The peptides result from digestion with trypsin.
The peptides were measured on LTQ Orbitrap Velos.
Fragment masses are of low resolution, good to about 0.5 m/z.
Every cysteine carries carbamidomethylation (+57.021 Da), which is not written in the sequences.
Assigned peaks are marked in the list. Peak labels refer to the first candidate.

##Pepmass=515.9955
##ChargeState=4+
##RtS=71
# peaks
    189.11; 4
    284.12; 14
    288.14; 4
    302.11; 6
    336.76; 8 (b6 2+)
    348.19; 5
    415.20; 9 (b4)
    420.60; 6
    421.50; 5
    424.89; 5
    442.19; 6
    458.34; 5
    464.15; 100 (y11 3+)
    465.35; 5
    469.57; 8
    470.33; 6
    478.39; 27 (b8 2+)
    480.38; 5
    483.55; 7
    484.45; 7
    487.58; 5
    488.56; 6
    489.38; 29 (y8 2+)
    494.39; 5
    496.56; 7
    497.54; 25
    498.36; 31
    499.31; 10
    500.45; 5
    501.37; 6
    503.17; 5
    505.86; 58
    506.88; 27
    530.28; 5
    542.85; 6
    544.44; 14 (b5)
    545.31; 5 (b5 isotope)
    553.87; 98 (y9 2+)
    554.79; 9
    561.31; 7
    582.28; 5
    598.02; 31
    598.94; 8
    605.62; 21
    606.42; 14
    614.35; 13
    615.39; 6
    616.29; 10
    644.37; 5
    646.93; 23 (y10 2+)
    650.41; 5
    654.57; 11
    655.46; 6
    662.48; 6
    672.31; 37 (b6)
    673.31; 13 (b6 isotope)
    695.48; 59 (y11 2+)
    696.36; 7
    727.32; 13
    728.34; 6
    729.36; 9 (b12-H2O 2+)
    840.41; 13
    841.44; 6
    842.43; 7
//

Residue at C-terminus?
The residue is arginine (R).

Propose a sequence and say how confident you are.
{"IPGFEQPWEEDFGKPER": "99%"}

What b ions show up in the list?
b4, b5, b6 and b8.

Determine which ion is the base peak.
m/z 464.15 is identified as y11 3+, representing the last 11 residues (PWEEDFGKPER), charge 3+.

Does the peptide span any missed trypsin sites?
There are none.

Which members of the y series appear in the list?
y8, y9, y10 and y11.